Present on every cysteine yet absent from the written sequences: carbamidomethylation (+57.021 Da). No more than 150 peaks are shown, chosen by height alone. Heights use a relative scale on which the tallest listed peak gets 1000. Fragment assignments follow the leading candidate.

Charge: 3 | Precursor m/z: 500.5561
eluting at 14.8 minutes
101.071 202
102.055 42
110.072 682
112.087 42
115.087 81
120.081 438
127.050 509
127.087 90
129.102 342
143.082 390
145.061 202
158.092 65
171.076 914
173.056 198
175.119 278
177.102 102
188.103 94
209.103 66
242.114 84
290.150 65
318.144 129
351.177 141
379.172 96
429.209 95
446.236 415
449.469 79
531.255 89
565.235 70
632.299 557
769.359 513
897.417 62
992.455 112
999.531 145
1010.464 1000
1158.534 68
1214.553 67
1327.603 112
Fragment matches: y1 at 175.119 | y4 at 446.236 | y6 at 632.299 | y7 at 769.359 | y9 at 897.417 | y10 at 1010.464 | y12 at 1214.553 | y13 at 1327.603 | b2 at 173.056 | y1-NH3 at 158.092 | y4-NH3 at 429.209 | y10-H2O at 992.455 | a2 at 145.061 | internal P(+15.99)G-CO at 143.082 | internal P(+15.99)G at 171.076 | internal AH at 209.103 | internal P(+15.99)GA at 242.114 | internal P(+15.99)GF at 318.144 | internal P(+15.99)GAH at 379.172 | internal P(+15.99)GAHGE at 565.235 | immonium E at 102.055 | immonium H at 110.072 | immonium R-NH3 at 112.087 | immonium F at 120.081
Best candidate: GDP(+15.99)GFP(+15.99)GAHGEP(+15.99)GTR
Confidence in the match: more likely than not, 75%
Observed mass: 1498.646 Da

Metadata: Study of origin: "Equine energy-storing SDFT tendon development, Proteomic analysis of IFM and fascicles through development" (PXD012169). The sample was prepared from Equus caballus. Experimental condition: material: superficial digital flexor tendon interfascicular matrix; time: 1-2 years. Protease for the digest: trypsin. Instrument | Q Exactive.